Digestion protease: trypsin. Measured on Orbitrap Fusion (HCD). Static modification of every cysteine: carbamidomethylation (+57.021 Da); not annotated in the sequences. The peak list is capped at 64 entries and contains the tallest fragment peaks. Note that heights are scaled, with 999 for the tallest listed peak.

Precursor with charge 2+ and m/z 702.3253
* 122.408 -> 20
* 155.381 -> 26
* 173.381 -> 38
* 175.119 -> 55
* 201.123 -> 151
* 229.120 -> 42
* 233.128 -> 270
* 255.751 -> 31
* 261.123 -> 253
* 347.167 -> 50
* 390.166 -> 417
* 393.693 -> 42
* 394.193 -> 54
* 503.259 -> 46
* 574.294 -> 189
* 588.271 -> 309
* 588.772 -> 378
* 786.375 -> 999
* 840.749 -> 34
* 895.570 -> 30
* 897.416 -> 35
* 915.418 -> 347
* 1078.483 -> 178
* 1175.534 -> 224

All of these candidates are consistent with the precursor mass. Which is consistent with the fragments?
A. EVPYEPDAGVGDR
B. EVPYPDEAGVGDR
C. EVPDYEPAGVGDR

Answer A: EVPYEPDAGVGDR.

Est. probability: 0.99
Interpreted peaks:
* 175.119 = y(1)
* 347.167 = y(3)
* 503.259 = y(5)
* 574.294 = y(6)
* 786.375 = y(8)
* 393.693 = y(8) 2+
* 915.418 = y(9)
* 1078.483 = y(10)
* 1175.534 = y(11)
* 588.271 = y(11) 2+
* 229.120 = b(2)
* 897.416 = y(9)-H2O
* 201.123 = a(2)
* 233.128 = internal PY-CO
* 261.123 = internal PY
* 390.166 = internal PYE
* 588.772 = y(11) 2+ M+1